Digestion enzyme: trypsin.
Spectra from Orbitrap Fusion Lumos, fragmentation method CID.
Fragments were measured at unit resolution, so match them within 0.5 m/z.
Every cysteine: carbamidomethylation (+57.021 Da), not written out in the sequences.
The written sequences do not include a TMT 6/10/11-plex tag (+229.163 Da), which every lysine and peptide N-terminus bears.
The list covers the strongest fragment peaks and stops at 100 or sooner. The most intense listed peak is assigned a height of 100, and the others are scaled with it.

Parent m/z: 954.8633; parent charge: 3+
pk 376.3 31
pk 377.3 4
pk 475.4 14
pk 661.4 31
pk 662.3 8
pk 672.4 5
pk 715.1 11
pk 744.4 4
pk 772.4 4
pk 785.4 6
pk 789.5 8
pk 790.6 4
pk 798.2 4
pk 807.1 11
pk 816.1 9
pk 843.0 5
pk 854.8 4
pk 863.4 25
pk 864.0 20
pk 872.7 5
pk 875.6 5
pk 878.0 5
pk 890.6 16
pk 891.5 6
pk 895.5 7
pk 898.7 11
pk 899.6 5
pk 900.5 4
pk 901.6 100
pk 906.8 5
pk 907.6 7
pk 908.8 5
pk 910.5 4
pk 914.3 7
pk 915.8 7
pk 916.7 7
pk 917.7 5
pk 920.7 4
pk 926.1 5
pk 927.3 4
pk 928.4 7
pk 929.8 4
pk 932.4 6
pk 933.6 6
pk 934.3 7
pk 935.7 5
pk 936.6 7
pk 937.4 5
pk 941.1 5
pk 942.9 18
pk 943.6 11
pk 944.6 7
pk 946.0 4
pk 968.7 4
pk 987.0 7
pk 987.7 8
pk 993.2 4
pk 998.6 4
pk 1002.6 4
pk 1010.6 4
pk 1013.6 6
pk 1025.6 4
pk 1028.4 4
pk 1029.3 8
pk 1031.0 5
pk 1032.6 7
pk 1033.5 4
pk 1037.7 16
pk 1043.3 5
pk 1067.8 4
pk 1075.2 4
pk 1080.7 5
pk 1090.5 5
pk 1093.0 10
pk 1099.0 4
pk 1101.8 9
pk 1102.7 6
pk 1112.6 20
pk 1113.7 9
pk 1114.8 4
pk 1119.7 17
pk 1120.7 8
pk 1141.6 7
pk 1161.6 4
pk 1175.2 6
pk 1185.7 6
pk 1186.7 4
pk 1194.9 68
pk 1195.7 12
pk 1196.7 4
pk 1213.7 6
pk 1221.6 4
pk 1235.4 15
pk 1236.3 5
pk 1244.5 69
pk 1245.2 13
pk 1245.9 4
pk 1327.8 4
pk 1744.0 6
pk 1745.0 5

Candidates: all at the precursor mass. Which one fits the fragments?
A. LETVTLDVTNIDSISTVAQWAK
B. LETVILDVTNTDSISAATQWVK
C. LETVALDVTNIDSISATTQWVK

Option B. Counting the matched b and y ions gives 6 for A, 17 for B and 7 for C.

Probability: 0.99
Interpreted peaks: 376.3 (y(1)), 475.4 (y(2)), 661.4 (y(3)), 789.5 (y(4)), 890.6 (y(5)), 1032.6 (y(7)), 1119.7 (y(8)), 672.4 (b(4)), 898.7 (b(6)), 1013.6 (b(7)), 1112.6 (b(8)), 1213.7 (b(9)), 1327.8 (b(10)), 715.1 (b(11)^2), 816.1 (b(13)^2), 1744.0 (b(14)), 1037.7 (b(18)^2), 1101.8 (b(19)^2), 1194.9 (b(20)^2), 1244.5 (b(21)^2), 943.6 (y(6)-H2O), 807.1 (b(13)-H2O^2), 863.4 (b(14)-H2O^2), 1235.4 (b(21)-H2O^2), 377.3 (y(1) M+1), 662.3 (y(3) M+1), 790.6 (y(4) M+1), 891.5 (y(5) M+1), 899.6 (b(6) M+1), 1033.5 (y(7) M+1), 1113.7 (b(8) M+1), 1120.7 (y(8) M+1), 1745.0 (b(14) M+1)